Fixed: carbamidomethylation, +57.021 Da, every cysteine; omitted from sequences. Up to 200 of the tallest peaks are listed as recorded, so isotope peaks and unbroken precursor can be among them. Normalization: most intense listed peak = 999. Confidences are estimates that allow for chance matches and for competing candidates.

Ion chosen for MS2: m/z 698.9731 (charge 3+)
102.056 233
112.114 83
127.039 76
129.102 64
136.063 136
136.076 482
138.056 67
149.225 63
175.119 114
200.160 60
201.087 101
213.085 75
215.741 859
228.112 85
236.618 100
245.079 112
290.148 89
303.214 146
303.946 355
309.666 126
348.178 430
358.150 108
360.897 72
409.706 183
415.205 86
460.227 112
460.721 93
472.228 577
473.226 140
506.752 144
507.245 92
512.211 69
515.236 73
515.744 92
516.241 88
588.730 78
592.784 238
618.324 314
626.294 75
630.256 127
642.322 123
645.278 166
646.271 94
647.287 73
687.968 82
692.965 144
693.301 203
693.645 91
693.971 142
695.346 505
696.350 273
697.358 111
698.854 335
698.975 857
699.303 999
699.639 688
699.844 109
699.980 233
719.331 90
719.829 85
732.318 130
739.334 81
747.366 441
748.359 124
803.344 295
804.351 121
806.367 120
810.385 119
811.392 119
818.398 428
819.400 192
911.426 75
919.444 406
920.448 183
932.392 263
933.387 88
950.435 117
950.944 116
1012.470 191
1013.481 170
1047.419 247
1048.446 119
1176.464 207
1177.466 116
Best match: RMQNDSAEN(deam)ETAEGEEKR (0.40)
Neutral mass: 2093.897 Da
Assignments: [(102.056, "immonium E"), (136.063, "b2-NH3(2+)"), (175.119, "y1"), (303.214, "y2"), (309.666, "y5(2+)"), (358.150, "b6-NH3(2+)"), (409.706, "y7(2+)"), (460.227, "y8(2+)"), (515.744, "y9-H2O(2+)"), (516.241, "y9-H2O(2+) M+1"), (588.730, "b10(2+)"), (618.324, "y5"), (630.256, "b11-H2O(2+)"), (645.278, "b5"), (692.965, "prec-H2O(3+)"), (693.301, "prec-NH3(3+)"), (698.975, "prec(3+)"), (732.318, "b6"), (747.366, "y6"), (803.344, "b7"), (804.351, "b7 M+1"), (818.398, "y7"), (819.400, "y7 M+1"), (919.444, "y8"), (920.448, "y8 M+1"), (932.392, "b8"), (933.387, "b8 M+1"), (1047.419, "b9"), (1176.464, "b10"), (1177.466, "b10 M+1")]

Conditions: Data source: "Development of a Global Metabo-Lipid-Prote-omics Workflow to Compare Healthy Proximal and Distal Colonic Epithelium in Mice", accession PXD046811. The material is from Mus musculus. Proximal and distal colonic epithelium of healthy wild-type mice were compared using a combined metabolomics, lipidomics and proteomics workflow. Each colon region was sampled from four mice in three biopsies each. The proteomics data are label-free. enzyme=trypsin. Instrument: Q Exactive HF-X, HCD.